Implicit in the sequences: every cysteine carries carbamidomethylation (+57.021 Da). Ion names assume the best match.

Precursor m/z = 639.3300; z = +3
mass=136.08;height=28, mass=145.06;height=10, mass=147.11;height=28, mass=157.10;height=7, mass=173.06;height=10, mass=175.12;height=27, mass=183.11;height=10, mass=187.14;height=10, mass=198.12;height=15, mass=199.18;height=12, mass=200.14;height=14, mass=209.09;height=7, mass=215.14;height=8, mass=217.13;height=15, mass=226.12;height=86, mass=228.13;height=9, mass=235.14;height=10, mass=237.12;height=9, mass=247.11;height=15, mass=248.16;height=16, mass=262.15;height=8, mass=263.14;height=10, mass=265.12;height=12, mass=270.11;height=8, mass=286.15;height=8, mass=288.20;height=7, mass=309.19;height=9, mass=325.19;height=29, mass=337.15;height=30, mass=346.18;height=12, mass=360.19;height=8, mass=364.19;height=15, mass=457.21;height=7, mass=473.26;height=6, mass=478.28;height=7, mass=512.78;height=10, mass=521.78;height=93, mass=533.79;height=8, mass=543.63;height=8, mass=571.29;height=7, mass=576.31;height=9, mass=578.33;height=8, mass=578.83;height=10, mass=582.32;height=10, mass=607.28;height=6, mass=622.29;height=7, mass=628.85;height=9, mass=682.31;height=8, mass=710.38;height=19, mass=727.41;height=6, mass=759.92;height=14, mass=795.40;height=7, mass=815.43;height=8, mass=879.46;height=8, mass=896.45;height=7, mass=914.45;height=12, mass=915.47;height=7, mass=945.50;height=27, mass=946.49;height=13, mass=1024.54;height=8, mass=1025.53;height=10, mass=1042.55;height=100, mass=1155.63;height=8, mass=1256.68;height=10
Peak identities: 136.08 imm Y | 145.06 a1 | 147.11 y1 | 173.06 b1 | 187.14 internal-TL-CO | 198.12 internal-PQ-CO | 200.14 internal-QV-CO | 215.14 internal-TL | 226.12 internal-PQ | 228.13 internal-QV | 235.14 internal-VY-CO | 237.12 internal-YT-CO | 247.11 internal-YT-H2O | 248.16 y2 | 263.14 internal-VY | 265.12 internal-YT | 270.11 b2 | 325.19 internal-PQV | 346.18 internal-VYT-H2O | 364.19 internal-VYT | 473.26 y8^2 | 512.78 y9-H2O^2 | 521.78 y9^2 | 578.33 y10^2 | 578.83 y10^2 isotope | 628.85 y11^2 | 682.31 internal-PPSRDE | 710.38 y12^2 | 759.92 y13^2 | 815.43 y14-NH3^2 | 945.50 y8 | 1024.54 y9-H2O | 1025.53 y9-NH3 | 1042.55 y9 | 1155.63 y10 | 1256.68 y11
Top hit: (+43.01)-EPQVYTLPPSRDELTK (firm)
Elemental formula: C84H134N22O29
Monoisotopic mass: 1914.9687 Da
Intensity explained: 72%
Bonds covered: 10 of 15
Precursor neutral mass: 1914.968 Da
Residues whose order the peaks leave open: P9-L14

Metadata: Sample organism: Homo sapiens. Enzymatic digestion was performed using trypsin. Precursors were fragmented using HCD.